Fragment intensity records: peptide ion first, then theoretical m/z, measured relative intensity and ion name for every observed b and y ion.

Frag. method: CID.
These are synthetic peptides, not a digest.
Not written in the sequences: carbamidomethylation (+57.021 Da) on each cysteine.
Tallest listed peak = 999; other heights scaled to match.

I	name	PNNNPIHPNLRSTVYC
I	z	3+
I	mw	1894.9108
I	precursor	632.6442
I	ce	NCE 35
m/z  Relative  Ion
179.048  40  y1
212.103  40  b2
326.146  50  b3
342.112  200  y2
393.184  10  y6^2
394.196  90  b7^2
440.189  80  b4
441.180  40  y3
449.726  20  y7^2
499.744  50  b9^2
506.748  10  y8^2
537.242  40  b5
542.228  30  y4
555.274  370  y9^2
556.286  70  b10^2
623.803  220  y10^2
650.326  70  b6
677.852  30  b12^2
680.346  20  y11^2
728.872  310  y12^2
777.910  470  b14^2
785.361  70  y6
785.893  230  y13^2
787.385  310  b7
842.915  619  y14^2
859.442  999  b15^2
884.437  30  b8
898.445  30  y7
899.936  460  y15^2
1012.488  30  y8
1109.541  240  y9
1111.564  60  b10
1246.600  30  y10

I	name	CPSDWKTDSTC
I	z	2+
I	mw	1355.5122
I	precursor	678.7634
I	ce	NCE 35
m/z  Relative  Ion
258.091  175  b2
280.096  275  y2
345.123  300  b3
356.153  50  y6^2
367.128  100  y3
438.189  50  b7^2
460.150  699  b4
482.155  75  y4
495.703  100  b8^2
506.706  75  y8^2
539.219  50  b9^2
550.222  175  y9^2
583.203  375  y5
589.743  350  b10^2
598.748  624  y10^2
646.229  924  b5
711.298  599  y6
774.324  250  b6
875.372  100  b7
897.377  999  y7
990.399  475  b8
1012.404  450  y8
1077.431  325  b9
1099.436  575  y9
1178.478  575  b10
1196.489  50  y10

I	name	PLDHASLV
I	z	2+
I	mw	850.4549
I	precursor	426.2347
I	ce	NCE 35
m/z  Relative  Ion
211.144  102  b2
231.170  256  y2
232.119  38  b4^2
267.637  102  b5^2
311.153  461  b6^2
318.202  51  y3
326.171  38  b3
367.695  999  b7^2
377.708  38  y7^2
389.239  77  y4
463.230  128  b4
526.298  26  y5
534.267  230  b5
621.299  551  b6
641.325  256  y6
734.383  819  b7
754.409  77  y7

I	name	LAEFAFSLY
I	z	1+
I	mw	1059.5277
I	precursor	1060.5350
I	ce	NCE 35
m/z  Relative  Ion
461.239  20  b4
529.266  30  y4
532.277  70  b5
600.303  40  y5
679.345  280  b6
747.371  60  y6
766.377  250  b7
876.414  30  y7
879.461  999  b8

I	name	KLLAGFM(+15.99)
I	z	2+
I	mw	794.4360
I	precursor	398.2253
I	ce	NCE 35
m/z  Relative  Ion
166.053  360  y1
242.186  140  b2
313.122  230  y2
355.270  779  b3
370.143  599  y3
426.307  649  b4
441.180  999  y4
483.329  200  b5
554.264  260  y5
630.397  599  b6
667.348  50  y6